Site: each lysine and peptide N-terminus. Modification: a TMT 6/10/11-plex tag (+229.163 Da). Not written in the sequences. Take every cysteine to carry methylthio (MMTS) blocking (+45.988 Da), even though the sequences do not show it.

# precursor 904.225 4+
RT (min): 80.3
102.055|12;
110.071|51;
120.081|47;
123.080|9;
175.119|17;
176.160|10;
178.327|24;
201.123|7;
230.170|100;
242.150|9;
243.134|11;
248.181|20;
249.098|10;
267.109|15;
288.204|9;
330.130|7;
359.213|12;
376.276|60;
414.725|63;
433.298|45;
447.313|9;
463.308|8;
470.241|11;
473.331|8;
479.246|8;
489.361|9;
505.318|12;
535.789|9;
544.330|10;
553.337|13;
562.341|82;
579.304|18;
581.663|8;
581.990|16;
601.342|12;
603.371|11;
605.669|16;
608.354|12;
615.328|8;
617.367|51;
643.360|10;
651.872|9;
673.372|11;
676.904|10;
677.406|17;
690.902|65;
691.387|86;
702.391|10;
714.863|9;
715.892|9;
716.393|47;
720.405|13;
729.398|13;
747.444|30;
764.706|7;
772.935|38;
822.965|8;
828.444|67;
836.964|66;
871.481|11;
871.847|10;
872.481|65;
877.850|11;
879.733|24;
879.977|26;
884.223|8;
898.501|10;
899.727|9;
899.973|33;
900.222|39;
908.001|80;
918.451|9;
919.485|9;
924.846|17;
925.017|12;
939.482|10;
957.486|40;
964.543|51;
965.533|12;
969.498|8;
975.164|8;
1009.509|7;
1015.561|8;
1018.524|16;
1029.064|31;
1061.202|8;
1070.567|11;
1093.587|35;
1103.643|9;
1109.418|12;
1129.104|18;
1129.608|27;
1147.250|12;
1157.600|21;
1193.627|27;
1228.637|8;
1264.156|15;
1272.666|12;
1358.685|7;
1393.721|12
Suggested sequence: Q[Deamidated]IEQEKSELQAALEEAEASLEHEEGK (confident)
Modifications: deamidation on Q1; Share of listed intensity explained: 68%; Cleavages seen: 24 of 25; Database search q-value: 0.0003; From protein: Myosin-1 (Myh1, Q5SX40); Location: 1539-1564; Neutral mass: 3612.871 Da; Order taken from the database: I2-E3
Identified fragments: [(102.06, "imm E"), (110.07, "imm H"), (201.12, "internal-SL"), (230.17, "intact tag"), (242.15, "internal-LQ"), (243.13, "internal-IE"), (249.10, "internal-EH-H2O"), (267.11, "internal-EH"), (330.13, "internal-EEA"), (359.21, "b(1)+"), (376.28, "y(1)+"), (414.73, "y(5)++"), (433.30, "y(2)+"), (470.24, "y(6)-H2O++"), (479.25, "y(6)++"), (535.79, "y(7)++"), (544.33, "y(3)-H2O+"), (562.34, "y(3)+"), (579.30, "y(8)++"), (601.34, "b(3)+"), (608.35, "b(6)++"), (643.36, "b(7)-NH3++"), (651.87, "b(7)++"), (673.37, "y(4)-H2O+"), (691.39, "y(4)+"), (714.86, "y(11)++"), (716.39, "b(8)++"), (729.40, "b(4)+"), (772.94, "b(9)++"), (828.44, "y(5)+"), (836.96, "b(10)++"), (872.48, "b(11)++"), (899.73, "prec-H2O++++"), (899.97, "prec-NH3++++"), (900.22, "prec-NH3++++ iso1"), (908.00, "b(12)++"), (919.49, "y(21)+++"), (939.48, "y(6)-H2O+"), (957.49, "y(6)+"), (964.54, "b(13)++"), (975.16, "b(22)+++"), (1029.06, "b(14)++"), (1061.20, "b(24)+++"), (1070.57, "y(7)+"), (1093.59, "b(15)++"), (1129.10, "b(16)++"), (1129.61, "b(16)++ iso1"), (1157.60, "y(8)+"), (1193.63, "b(17)++"), (1228.64, "y(9)+"), (1264.16, "b(19)-NH3++"), (1272.67, "b(19)++"), (1393.72, "b(21)++")]

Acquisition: The specimen is from Mus musculus. Sample details: strain: C57BL/6J; material: quadriceps muscle; extract: TiO2 phosphopeptide enrichment (acetyl-lysine flow-through); sex: male; mixed groups: young, aged, aged + Corylin, pooled reference. The digestion used trypsin. The mass spectrometer used for acquisition was Orbitrap Fusion Lumos.